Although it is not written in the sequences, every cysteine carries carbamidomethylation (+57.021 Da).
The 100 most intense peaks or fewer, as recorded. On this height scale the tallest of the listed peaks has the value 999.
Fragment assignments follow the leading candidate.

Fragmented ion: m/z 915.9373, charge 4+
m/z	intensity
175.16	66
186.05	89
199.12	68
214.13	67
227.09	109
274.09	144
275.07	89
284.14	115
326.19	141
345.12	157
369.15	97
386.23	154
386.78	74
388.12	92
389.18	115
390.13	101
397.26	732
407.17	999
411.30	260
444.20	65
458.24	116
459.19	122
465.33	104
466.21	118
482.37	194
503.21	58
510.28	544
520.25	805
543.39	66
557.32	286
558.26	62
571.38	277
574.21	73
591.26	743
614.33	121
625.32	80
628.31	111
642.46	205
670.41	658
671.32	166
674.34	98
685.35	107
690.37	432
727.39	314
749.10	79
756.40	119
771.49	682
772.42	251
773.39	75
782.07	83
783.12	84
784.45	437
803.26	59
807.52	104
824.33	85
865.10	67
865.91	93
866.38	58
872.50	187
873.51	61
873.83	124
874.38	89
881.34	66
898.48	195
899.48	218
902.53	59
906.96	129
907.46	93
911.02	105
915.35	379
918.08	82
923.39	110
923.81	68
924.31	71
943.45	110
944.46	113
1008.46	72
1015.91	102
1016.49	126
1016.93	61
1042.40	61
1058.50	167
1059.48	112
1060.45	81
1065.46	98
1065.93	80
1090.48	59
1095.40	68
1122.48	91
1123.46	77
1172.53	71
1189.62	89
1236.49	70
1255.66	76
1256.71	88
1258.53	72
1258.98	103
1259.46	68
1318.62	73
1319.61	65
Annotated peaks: {"771.49": "y7", "772.42": "y7+i", "872.50": "y8", "1058.50": "y10", "386.23": "y7²⁺", "906.96": "b23³⁺", "873.83": "b14²⁺", "389.18": "y3", "1059.48": "y10+i", "943.45": "y9", "923.39": "b15²⁺", "1015.91": "b17²⁺ or b27³⁺", "674.34": "y6", "1065.46": "b18²⁺", "1122.48": "b19²⁺", "1189.62": "y11", "824.33": "b13²⁺", "175.16": "y1", "1042.40": "b8", "873.51": "y8+i"}
Possible identities:
* KNHEEEM(+15.99)KEFSNQVVGQVNVEMDATPGIDLTR | very strong
Modified residues: oxidation on M7
Chemical formula: C153H246N44O56S2
Calculated monoisotopic mass: 3659.7196 Da
Organism: Homo sapiens
Order not fixed by the main ion series: K1-K8, E9-Q13, G16-V18, V20-E21, G27-D29, L30-T31

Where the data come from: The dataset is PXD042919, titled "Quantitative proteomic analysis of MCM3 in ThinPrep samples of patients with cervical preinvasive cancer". This one is from Homo sapiens. Sample conditions: material: cervical cytology cells (ThinPrep liquid-based sample); method: Orbitrap Fusion, DDA. The peptides result from digestion with trypsin. Expect fragment mass errors of up to 0.5 m/z.